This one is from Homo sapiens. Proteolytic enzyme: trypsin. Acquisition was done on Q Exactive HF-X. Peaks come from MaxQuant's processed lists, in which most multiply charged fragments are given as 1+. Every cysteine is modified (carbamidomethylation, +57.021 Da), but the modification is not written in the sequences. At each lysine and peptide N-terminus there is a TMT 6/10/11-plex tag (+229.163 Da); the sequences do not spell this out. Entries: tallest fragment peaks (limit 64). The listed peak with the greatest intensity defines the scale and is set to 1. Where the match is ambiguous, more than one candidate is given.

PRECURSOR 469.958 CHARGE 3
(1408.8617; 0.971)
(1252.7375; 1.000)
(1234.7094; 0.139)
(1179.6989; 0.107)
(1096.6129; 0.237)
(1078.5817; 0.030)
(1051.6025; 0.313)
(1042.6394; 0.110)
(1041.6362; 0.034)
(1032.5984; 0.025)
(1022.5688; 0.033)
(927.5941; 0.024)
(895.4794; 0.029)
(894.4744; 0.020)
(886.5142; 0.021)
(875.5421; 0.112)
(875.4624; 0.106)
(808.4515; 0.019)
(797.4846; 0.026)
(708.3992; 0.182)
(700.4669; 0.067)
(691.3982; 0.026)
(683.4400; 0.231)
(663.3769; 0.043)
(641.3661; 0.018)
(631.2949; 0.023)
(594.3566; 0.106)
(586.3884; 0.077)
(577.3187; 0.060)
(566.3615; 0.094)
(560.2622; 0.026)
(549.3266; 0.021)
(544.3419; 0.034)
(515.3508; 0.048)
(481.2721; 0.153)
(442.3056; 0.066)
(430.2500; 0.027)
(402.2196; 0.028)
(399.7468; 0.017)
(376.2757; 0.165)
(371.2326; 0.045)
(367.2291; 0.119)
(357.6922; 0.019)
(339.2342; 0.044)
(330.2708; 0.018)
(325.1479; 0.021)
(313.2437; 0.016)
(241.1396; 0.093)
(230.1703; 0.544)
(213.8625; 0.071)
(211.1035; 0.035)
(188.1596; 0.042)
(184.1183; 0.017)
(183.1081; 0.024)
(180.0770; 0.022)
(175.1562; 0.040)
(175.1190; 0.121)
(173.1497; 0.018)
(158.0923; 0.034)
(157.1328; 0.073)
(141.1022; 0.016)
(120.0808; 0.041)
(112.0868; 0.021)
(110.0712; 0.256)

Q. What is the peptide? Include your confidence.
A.
* HNLNPARK - very strong

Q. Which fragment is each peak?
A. 110.0712 imm. H, 112.0868 imm. R-17, 184.1183 b1^2, 230.1703 cleaved tag, 241.1396 b2^2, 339.2342 a1, 367.2291 b1, 376.2757 y1, 481.2721 b2, 515.3508 y2-17, 566.3615 a3, 586.3884 y3-17, 594.3566 b3, 683.4400 y4-17, 700.4669 y4, 708.3992 b4, 797.4846 y5-17, 927.5941 y6, 1032.5984 b7, 1041.6362 y7

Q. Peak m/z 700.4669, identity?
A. Peak at m/z 700.4669, assigned y4: the last 4 residues (PARK), charge 1+.

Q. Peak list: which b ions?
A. b1, b2, b3, b4 and b7.

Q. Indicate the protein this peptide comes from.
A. Pepsin A-4 (PGA4, P0DJD7), residues 45 to 52 (other genes whose proteins hold it: 2).

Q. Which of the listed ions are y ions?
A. y1, y4, y6 and y7.